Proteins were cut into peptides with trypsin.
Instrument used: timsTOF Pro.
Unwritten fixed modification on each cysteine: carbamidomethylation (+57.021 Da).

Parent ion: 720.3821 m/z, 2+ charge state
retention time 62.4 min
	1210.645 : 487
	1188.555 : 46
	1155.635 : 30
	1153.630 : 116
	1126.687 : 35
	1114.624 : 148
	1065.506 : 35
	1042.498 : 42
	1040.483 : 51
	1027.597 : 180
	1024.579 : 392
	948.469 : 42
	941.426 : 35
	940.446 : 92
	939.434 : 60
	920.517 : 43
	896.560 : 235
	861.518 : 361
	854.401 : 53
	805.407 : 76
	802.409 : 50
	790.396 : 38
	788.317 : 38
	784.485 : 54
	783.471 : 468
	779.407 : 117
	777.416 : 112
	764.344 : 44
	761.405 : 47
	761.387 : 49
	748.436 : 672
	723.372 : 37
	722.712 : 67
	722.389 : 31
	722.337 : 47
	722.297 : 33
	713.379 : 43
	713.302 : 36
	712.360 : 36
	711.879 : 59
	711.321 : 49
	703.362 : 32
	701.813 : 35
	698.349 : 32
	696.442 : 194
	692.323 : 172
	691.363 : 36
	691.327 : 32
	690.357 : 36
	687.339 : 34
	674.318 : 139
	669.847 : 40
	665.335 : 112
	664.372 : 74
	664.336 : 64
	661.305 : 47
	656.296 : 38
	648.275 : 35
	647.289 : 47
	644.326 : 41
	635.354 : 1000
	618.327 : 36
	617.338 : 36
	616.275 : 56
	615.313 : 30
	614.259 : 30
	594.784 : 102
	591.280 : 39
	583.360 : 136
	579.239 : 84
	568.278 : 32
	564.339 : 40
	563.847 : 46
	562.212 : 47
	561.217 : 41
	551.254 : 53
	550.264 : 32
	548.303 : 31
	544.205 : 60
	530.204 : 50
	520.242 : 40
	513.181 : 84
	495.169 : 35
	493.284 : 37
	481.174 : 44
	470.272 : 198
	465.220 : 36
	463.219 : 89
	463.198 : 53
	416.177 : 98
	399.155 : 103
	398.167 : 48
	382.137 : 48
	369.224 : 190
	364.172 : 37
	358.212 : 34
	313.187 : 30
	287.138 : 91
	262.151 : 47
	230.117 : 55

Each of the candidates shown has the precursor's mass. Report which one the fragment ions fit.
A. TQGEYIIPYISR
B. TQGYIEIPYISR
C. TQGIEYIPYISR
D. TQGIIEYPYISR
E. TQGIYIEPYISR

Which one? A, TQGEYIIPYISR. Ion matches (b and y): 14 for A, 11 for B, 11 for C, 9 for D and 9 for E.

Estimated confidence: high
Fragment ions: 262.151: y2 +SR | 635.354: y5 +PYI | 748.436: y6 +I | 861.518: y7 +I | 1024.579: y8 +Y | 1153.630: y9 +E | 1210.645: y10 +G | 669.847: y11²⁺ +Q | 230.117: b2 +TQ | 287.138: b3 +G | 416.177: b4 +E | 579.239: b5 +Y | 692.323: b6 +I | 805.407: b7 +I | 358.212: y3-NH3 | 617.338: y5-H2O | 618.327: y5-NH3 | 398.167: b4-H2O | 399.155: b4-NH3 | 562.212: b5-NH3 | 674.318: b6-H2O | 777.416: a7 | 463.219: internal GEYI